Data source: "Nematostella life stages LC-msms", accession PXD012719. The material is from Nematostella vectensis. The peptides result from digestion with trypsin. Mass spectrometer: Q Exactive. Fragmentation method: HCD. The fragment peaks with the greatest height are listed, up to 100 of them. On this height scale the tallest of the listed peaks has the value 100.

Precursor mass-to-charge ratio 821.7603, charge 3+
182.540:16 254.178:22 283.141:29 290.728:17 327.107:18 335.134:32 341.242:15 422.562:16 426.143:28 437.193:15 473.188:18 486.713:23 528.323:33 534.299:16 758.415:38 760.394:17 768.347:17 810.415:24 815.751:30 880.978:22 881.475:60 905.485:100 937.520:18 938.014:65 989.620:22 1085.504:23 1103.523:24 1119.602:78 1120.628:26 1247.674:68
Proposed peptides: {"QGPC[+57.0215]FLTE[+57.0215]LIQTIFTEQRPK": "uncertain"}
Peak labels:
* 905.485 = y7
* 1119.602 = y9
* 1247.674 = y10
* 758.415 = y6
* 528.323 = y4
* 815.751 = p-H2O^3+
* 283.141 = b3
* 426.143 = b4-NH3
* 1103.523 = b9
* 1085.504 = b9-H2O
* 880.978 = y14^2+
* 937.520 = y15^2+